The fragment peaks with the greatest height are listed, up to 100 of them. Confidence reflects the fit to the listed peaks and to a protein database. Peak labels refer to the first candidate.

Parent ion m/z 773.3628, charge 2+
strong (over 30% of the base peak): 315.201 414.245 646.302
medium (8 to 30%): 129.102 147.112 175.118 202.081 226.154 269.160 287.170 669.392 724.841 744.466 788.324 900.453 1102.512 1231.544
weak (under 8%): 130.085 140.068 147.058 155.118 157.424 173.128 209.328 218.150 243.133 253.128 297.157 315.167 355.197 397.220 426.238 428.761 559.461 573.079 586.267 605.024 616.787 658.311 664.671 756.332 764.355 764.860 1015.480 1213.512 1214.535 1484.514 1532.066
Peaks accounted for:
y(1)-H2O 129.102
y(1)-NH3 130.085
y(1) 147.112
b(3) 202.081
y(2) 218.150
int PK 226.154
int LE 243.133
a(4) 287.170
b(4)-H2O 297.157
b(4) 315.167
y(3) 315.201
int PKE 355.197
y(4)-H2O 426.238
y(6) 669.392
p-H2O^2 764.355
p-NH3^2 764.860
y(8) 900.453
y(9) 1015.480
y(10) 1102.512
b(12)-H2O 1213.512
y(11)-NH3 1214.535
b(12) 1231.544
Proposed peptide: GGSLESDGC[Propionamide]PKEPAK
How sure: 75%
Precursor neutral mass: 1544.711 Da

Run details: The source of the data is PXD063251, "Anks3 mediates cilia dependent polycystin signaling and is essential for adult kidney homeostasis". Sample source (organism): Mus musculus. The sample: strain: Pkd1 flox/flox; Pax8rtTA; TetOCre; material: primary kidney cell culture; extract: anti-Anks3 immunoprecipitate, 75 kDa gel band. Proteins were cut into peptides with trypsin. Analysis was carried out on Q Exactive Plus.